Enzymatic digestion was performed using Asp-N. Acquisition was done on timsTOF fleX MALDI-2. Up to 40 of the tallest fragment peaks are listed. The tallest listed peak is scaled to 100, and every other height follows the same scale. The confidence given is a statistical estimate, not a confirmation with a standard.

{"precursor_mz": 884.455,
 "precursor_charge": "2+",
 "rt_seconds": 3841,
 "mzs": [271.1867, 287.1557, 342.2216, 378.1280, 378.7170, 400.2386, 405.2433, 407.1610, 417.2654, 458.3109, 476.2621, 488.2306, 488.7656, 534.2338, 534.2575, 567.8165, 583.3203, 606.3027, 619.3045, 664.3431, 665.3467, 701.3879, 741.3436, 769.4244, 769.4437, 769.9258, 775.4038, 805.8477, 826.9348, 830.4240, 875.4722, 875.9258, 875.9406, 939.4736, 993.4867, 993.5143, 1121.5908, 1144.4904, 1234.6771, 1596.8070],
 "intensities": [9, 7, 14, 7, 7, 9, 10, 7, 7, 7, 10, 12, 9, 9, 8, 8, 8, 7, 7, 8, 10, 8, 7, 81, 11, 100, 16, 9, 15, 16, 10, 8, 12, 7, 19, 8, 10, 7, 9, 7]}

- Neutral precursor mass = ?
  Taking the proton mass 1.00728 off the m/z and then multiplying by 2 gives 1766.895 Da.

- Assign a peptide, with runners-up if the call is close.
  - DDFRLKYENEVALR - almost certain, 99%

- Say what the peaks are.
  b3+ (378.1280); y4+ (458.3109); b4+ (534.2338); b8++ (534.2575); y6+ (701.3879); y12++ (769.4244); y12++ iso1 (769.9258); b6+ (775.4038); y13++ (826.9348); y7+ (830.4240); prec-NH3++ (875.9406); y8+ (993.4867); y9+ (1121.5908); y10+ (1234.6771)

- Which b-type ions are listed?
  b3, b4, b6 and b8.

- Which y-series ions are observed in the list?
  y4, y6, y7, y8, y9, y10, y12 and y13.

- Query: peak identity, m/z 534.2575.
  That peak, m/z 534.2575, is b8++: the first 8 residues (DDFRLKYE), charge 2+.